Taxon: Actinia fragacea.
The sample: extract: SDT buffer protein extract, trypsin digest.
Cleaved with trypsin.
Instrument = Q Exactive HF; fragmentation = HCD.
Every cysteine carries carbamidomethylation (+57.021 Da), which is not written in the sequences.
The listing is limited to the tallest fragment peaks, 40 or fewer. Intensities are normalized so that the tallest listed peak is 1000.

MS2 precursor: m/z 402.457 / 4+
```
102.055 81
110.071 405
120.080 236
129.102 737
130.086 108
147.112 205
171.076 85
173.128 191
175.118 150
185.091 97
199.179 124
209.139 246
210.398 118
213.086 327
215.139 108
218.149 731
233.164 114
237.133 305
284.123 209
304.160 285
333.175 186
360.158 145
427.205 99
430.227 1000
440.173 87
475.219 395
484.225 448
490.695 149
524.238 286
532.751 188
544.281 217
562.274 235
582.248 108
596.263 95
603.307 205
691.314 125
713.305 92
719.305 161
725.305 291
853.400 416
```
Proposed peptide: HVETEEKNPLPDAK
Match confidence: 0.99
Other contenders: none in contention
Modified residues: none
Calculated monoisotopic mass: 1605.7999 Da
Assigned peaks: 147.112 y1+, 218.149 y2+, 333.175 y3+, 430.227 y4+, 237.133 b2+, 596.263 b5+, 725.305 b6+, 853.400 b7+, 427.205 b7++, 484.225 b8++, 532.751 b9++, 129.102 y1-H2O+, 130.086 y1-NH3+, 475.219 b8-H2O++, 524.238 b9-NH3++, 209.139 a2+, 185.091 internal PD-CO, 213.086 internal PD, 284.123 internal PDA, 102.055 immonium E, 110.071 immonium H